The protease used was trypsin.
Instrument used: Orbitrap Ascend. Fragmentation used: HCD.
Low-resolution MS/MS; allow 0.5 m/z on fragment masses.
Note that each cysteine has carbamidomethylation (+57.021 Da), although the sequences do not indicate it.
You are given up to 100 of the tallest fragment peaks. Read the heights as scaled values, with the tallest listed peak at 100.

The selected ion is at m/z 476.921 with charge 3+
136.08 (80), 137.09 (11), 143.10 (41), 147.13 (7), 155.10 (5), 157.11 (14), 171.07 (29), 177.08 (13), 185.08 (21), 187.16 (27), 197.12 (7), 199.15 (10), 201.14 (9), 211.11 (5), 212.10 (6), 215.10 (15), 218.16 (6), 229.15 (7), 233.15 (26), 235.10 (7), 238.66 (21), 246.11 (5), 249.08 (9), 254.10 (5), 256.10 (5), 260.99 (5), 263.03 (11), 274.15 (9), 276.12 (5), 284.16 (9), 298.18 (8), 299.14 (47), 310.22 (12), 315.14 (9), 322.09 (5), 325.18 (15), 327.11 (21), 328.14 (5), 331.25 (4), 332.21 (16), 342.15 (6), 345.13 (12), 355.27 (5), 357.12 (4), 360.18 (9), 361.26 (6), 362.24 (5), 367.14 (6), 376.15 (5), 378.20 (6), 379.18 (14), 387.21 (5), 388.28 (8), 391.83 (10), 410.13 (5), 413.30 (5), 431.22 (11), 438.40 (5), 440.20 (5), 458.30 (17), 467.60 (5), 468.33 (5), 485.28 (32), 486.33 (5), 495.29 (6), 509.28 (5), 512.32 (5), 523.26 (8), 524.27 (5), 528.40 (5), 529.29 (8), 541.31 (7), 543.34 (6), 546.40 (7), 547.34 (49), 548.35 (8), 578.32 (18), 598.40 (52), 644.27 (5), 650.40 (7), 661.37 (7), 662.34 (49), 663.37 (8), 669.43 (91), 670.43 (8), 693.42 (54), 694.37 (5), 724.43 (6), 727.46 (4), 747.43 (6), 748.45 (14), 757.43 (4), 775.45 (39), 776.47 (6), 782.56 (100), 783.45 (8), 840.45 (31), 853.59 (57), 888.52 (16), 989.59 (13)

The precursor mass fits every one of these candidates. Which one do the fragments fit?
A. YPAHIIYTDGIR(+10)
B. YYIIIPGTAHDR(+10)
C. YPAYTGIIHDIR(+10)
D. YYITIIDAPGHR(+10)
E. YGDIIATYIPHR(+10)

It is D, YYITIIDAPGHR(+10). Matching the b and y ions to the spectrum gives 6 for A, 6 for B, 11 for C, 16 for D and 3 for E.

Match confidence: confident, 99%
Annotated peaks: 185.08 = y1+, 379.18 = y3+, 238.66 = y4++, 547.34 = y5+, 274.15 = y5++, 662.34 = y6+, 775.45 = y7+, 388.28 = y7++, 888.52 = y8+, 989.59 = y9+, 495.29 = y9++, 327.11 = b2+, 440.20 = b3+, 541.31 = b4+, 458.30 = y4-H2O+, 529.29 = y5-H2O+, 523.26 = b4-H2O+, 299.14 = a2+, 136.08 = immonium Y, 548.35 = y5+ isotope, 663.37 = y6+ isotope, 776.47 = y7+ isotope